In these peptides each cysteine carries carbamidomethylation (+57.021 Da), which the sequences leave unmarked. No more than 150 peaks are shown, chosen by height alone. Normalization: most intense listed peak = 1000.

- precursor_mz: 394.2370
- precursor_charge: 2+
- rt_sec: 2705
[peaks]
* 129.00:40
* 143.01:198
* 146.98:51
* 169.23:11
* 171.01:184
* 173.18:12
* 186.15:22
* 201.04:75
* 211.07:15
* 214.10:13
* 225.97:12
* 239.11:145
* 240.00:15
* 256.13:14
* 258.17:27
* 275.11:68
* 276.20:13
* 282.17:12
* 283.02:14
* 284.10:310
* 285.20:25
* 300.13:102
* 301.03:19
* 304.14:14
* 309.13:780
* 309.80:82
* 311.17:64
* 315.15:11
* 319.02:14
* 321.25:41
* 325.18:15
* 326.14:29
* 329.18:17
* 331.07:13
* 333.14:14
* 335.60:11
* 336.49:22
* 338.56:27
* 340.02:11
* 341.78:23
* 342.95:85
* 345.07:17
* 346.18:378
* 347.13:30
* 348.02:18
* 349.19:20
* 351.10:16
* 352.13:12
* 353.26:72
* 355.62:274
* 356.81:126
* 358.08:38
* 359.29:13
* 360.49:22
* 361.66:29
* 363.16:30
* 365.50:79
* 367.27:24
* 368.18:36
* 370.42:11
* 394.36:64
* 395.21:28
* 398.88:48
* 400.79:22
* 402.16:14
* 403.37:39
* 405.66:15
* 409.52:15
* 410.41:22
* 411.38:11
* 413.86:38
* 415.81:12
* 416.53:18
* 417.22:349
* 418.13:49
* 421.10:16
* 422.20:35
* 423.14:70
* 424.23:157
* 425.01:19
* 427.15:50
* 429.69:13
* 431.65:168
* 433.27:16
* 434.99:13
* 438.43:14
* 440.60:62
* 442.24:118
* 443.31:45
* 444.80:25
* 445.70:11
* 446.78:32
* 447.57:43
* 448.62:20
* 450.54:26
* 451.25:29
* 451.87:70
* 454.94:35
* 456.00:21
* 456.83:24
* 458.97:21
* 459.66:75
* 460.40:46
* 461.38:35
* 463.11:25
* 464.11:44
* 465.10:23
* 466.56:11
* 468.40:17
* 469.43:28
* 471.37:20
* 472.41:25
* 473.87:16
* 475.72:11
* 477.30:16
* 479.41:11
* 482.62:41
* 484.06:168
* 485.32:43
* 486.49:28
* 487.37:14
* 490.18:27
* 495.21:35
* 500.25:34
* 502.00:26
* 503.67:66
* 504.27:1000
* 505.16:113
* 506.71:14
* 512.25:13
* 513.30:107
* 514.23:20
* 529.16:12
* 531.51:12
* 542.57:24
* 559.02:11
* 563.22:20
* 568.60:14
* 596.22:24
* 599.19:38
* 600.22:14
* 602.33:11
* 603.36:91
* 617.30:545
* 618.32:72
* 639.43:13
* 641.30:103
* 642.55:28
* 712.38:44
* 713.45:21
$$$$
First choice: GIISAAKAG
Posterior probability: 99%
Other possibilities: none
PTMs: none
Matched intensity: 53%
Bond coverage: 6 of 8
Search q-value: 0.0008
Cleavage: one end was not made by the enzyme
Residues the ladder does not order: G1-I2, A8-G9
What each peak is:
m/z 504.27: y_6
m/z 309.13: y_7^2
m/z 617.30: y_7
m/z 346.18: y_4
m/z 417.22: y_5
m/z 284.10: b_3
m/z 143.01: a_2
m/z 171.01: b_2
m/z 424.23: b_5-H2O
m/z 442.24: b_5
m/z 505.16: y_6 isotope
m/z 513.30: b_6
m/z 641.30: b_7
m/z 300.13: y_7-H2O^2
m/z 618.32: y_7 isotope
m/z 275.11: y_3
m/z 146.98: y_2
m/z 418.13: y_5 isotope
m/z 443.31: b_5 isotope
m/z 129.00: y_2-H2O
m/z 514.23: b_6 isotope

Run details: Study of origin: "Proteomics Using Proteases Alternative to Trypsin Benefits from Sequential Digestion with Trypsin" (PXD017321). Organism(s): Schizosaccharomyces pombe OY26. The study compares proteases alternative to trypsin (elastase, AspN, GluC, chymotrypsin, proteinase K), alone or in sequential digestion with trypsin, for protein identification and sequence coverage in fission yeast whole cell lysates. The runs deposited here are replicate digests of one lysate with AspN or GluC. Cleaved with Asp-N. Measured on LTQ Orbitrap Elite (CID). Fragment m/z values are accurate only to about 0.5.